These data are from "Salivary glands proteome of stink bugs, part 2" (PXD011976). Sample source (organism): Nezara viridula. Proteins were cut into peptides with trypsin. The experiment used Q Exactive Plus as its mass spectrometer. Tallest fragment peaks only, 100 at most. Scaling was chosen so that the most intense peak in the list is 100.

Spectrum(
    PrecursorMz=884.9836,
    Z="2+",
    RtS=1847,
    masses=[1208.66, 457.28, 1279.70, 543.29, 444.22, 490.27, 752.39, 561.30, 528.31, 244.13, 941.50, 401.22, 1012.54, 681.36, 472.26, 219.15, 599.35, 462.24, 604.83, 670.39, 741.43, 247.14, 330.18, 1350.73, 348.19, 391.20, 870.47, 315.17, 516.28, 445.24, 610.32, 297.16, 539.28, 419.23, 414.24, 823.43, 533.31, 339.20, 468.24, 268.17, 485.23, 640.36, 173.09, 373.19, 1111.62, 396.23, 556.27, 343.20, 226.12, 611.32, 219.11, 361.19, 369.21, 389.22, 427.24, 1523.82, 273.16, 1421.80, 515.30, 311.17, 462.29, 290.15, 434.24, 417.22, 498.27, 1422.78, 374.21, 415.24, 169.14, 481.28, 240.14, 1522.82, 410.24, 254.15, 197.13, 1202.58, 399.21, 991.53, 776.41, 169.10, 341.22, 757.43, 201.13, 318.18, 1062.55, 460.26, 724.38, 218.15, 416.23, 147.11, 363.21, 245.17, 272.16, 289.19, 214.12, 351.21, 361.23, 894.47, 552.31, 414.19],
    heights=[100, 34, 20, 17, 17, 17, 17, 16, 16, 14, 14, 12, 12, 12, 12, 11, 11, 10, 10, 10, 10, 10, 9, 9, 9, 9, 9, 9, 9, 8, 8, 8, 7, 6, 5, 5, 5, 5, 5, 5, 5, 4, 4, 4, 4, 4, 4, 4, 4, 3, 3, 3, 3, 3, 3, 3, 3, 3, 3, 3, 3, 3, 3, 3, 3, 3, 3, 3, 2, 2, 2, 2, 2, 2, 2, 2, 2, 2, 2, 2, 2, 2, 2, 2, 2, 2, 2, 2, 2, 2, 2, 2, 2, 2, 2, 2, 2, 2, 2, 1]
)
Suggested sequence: FVTAAAPVAAEAAAAPAAAK, 99%
PTMs: none
Explained intensity: 67%
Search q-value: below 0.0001
Protein match: 60S acidic ribosomal protein P0 (NEZAVI_LOCUS7673, A0A9P0MH07)
Position in protein: 275-294
Taxon: Nezara viridula
Observed mass: 1767.953 Da
Order taken from the database: F1-V2, P16-A17
Marked peaks:
147.11  y1
218.15  y2
289.19  y3
457.28  y5
528.31  y6
599.35  y7
670.39  y8
741.43  y9
870.47  y10
941.50  y11
1012.54  y12
1111.62  y13
1208.66  y14
604.83  y14(2+)
1279.70  y15
640.36  y15(2+)
1350.73  y16
1522.82  y18
247.14  b2
348.19  b3
419.23  b4
490.27  b5
561.30  b6
757.43  b8
201.13  y2-NH3
272.16  y3-NH3
343.20  y4-NH3
330.18  b3-H2O
401.22  b4-H2O
472.26  b5-H2O
543.29  b6-H2O
219.15  a2
533.31  a6
169.10  internal AP
214.12  internal AAA
226.12  internal TAA-H2O
244.13  internal TAA
268.17  internal APV
315.17  internal TAAA
339.20  internal AAPV
468.24  internal PVAAE
539.28  internal PVAAEA
1523.82  y18 M+1